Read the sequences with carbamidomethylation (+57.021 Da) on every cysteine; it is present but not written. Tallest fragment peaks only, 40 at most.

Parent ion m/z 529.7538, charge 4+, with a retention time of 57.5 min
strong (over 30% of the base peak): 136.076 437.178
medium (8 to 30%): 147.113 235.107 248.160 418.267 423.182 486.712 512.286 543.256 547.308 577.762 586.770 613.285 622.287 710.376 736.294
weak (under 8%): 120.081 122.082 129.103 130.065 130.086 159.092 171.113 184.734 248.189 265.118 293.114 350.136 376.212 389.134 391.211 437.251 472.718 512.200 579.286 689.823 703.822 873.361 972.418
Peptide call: DRGEYDHVISAYYEGLTK
Estimated probability: 0.99
Elemental formula: C94H138N24O32
Theoretical neutral mass: 2114.9909 Da
Backbone bonds with an ion: 11 of 17
Organism: Aspergillus oryzae
Neutral mass: 2114.986 Da
Order not fixed by the main ion series: D1-D6, G15-L16
What each peak is: 136.076 = imm. Y; 437.178 = b7++; 486.712 = b8++; 613.285 = b11-H2O++; 577.762 = b10-H2O++; 547.308 = y5; 418.267 = y4; 710.376 = y6; 586.770 = b10++; 543.256 = b9++; 248.160 = y2; 235.107 = AY internal; 622.287 = b11++; 736.294 = b6; 147.113 = y1; 129.103 = y1-H2O; 703.822 = b12++; 130.086 = y1-NH3; 972.418 = b8; 265.118 = EY-CO internal; 437.251 = HVIS internal; 293.114 = EY internal; 350.136 = GEY internal; 171.113 = GL internal

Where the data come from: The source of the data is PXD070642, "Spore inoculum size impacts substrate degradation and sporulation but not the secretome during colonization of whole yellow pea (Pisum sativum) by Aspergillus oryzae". The study covers Lathyrus oleraceus and Aspergillus oryzae RIB40. Recorded for this sample: material: aqueous extract of colonized pea; time: 7 days; medium: whole yellow pea (solid-state fermentation). Proteolysis: trypsin. Instrument | Orbitrap Exploris 480.